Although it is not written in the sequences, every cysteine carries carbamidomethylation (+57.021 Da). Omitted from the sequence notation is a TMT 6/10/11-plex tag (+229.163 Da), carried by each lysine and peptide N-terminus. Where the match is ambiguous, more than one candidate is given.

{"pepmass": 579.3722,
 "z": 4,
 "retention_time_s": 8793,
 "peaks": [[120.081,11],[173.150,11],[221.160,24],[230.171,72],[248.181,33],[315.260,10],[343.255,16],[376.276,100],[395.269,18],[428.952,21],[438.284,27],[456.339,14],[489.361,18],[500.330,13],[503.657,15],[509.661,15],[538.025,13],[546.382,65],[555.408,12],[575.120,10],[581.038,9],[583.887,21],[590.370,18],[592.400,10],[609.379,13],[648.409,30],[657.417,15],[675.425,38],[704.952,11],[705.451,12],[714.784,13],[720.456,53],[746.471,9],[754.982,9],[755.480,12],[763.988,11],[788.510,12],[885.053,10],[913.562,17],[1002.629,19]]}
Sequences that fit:
  ILVKRDELTLEGIK (confidence 99%)
Modified residues: only the fixed ones; Formula: C97[13C]12H191N22[15N]3O28; Calculated monoisotopic mass: 2313.4604 Da; Precursor mass error: -0.3 ppm; Backbone bonds with an ion: 10 of 13; Neutral mass: 2313.460 Da
Labelled peaks: [(230.171, "cleaved tag"), (315.260, "a1"), (343.255, "b1"), (376.276, "y1"), (395.269, "b6³⁺"), (438.284, "b7³⁺"), (456.339, "b2"), (489.361, "y2"), (509.661, "b9³⁺"), (546.382, "y3"), (555.408, "b3"), (575.120, "p-NH3⁴⁺"), (583.887, "b6-NH3²⁺"), (590.370, "b11³⁺"), (592.400, "b6²⁺"), (609.379, "b12³⁺"), (648.409, "b7-NH3²⁺"), (657.417, "y4-H2O"), (675.425, "y4"), (704.952, "b8-NH3²⁺"), (705.451, "b8-NH3²⁺ isotope"), (754.982, "b9-H2O²⁺"), (755.480, "b9-NH3²⁺"), (763.988, "b9²⁺"), (788.510, "y5"), (885.053, "b11²⁺"), (913.562, "b12²⁺")]

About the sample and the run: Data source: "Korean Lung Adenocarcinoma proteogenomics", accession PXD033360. Biological source: Homo sapiens. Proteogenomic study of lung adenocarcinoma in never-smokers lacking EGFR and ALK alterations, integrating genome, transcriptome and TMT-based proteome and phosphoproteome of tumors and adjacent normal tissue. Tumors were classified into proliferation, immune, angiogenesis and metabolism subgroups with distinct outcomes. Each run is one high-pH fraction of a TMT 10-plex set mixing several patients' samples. Protein digestion was performed with trypsin. Instrument: Q Exactive (fragmentation by HCD).